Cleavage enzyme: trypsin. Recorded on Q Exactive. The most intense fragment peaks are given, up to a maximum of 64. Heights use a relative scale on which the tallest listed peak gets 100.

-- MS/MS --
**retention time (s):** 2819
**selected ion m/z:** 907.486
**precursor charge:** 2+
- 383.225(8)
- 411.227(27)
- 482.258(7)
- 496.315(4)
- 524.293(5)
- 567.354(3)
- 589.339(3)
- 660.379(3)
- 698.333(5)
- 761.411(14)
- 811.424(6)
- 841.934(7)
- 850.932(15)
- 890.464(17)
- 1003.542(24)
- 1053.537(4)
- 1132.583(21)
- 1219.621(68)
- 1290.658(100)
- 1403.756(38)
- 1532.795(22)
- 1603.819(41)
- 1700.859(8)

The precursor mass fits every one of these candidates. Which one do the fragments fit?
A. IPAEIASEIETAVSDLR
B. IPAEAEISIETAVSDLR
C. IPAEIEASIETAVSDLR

A

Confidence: 0.99
Annotated peaks: {"411.227": "b(4)", "589.339": "y(5)", "660.379": "y(6)", "761.411": "y(7)", "811.424": "b(8)", "841.934": "y(16)-H2O++", "850.932": "y(16)++", "890.464": "y(8)", "1003.542": "y(9)", "1053.537": "b(10)", "1132.583": "y(10)", "1219.621": "y(11)", "1290.658": "y(12)", "1403.756": "y(13)", "1532.795": "y(14)", "1603.819": "y(15)", "1700.859": "y(16)"}